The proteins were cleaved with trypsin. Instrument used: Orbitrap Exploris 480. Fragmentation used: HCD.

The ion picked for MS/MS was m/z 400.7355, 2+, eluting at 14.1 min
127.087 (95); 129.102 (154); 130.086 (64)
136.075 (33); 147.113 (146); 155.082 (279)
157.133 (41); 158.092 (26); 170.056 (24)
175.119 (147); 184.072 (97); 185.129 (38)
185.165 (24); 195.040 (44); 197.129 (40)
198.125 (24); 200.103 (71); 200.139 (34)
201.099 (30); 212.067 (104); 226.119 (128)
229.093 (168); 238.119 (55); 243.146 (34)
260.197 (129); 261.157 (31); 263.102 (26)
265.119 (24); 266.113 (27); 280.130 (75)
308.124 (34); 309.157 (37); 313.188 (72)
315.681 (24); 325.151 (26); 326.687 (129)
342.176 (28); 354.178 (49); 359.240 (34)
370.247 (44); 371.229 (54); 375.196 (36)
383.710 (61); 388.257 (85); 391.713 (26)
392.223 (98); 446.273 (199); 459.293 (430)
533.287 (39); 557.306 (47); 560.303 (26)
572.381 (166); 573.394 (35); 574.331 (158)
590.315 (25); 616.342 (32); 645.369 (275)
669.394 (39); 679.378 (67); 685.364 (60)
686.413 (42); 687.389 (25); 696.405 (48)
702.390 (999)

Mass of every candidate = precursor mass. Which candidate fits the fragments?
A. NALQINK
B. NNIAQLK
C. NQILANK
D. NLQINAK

NNIAQLK, labeled B.

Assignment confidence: near certain
Peak annotations: {"147.113": "y1", "260.197": "y2", "388.257": "y3", "459.293": "y4", "572.381": "y5", "686.413": "y6", "229.093": "b2", "342.176": "b3", "129.102": "y1-H2O", "130.086": "y1-NH3", "370.247": "y3-H2O", "371.229": "y3-NH3", "669.394": "y6-NH3", "212.067": "b2-NH3", "325.151": "b3-NH3", "201.099": "a2", "392.223": "precursor-NH3^2+", "313.188": "internal IAQ"}